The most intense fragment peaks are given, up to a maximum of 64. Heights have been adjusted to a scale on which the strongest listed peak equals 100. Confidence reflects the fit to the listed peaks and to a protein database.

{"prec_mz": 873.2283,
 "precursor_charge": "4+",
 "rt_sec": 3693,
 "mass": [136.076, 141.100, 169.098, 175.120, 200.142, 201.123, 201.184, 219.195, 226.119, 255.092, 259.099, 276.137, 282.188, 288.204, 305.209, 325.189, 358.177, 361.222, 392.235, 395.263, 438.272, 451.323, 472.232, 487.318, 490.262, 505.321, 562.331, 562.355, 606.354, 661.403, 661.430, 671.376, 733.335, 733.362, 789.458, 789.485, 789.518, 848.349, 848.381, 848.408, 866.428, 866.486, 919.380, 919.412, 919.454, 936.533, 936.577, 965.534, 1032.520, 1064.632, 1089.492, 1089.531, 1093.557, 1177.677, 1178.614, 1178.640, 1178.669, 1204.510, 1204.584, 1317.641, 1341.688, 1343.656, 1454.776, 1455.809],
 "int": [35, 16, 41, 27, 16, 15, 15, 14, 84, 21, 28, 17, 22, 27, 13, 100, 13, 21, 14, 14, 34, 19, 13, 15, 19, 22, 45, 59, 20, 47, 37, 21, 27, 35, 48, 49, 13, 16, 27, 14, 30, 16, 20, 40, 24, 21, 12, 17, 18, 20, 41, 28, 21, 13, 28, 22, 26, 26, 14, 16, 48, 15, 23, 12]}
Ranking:
* (itraq8)-SLGVQFQNYLPQVLPAILDGLADENESVR	99%
Mods: an iTRAQ 8-plex tag on the N-terminus
Theoretical neutral mass: 3488.8458 Da
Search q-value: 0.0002
Identified fragments: 136.076 is immonium Y, 175.120 is y1, 325.189 is int. PQV, 358.177 is y6-H2O 2+, 361.222 is y3, 438.272 is int. LPQV, 487.318 is b2-H2O, 490.262 is y4, 505.321 is b2, 562.355 is b3, 661.430 is b4, 733.335 is y6, 789.485 is b5, 848.381 is y7, 919.412 is y8, 936.533 is b6, 1089.531 is y10, 1178.640 is b8, 1317.641 is y12, 1341.688 is b9, 1454.776 is b10

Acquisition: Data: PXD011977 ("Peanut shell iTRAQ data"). Sample origin: Arachis hypogaea. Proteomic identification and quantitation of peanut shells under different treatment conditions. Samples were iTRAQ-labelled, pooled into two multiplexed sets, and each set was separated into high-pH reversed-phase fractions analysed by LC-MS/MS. Sample conditions: run type: fraction series; material: shell; extract: high-pH reversed-phase peptide fraction; itraq channels: mixed treatment conditions. Proteins were digested with trypsin. Spectra from TripleTOF 5600.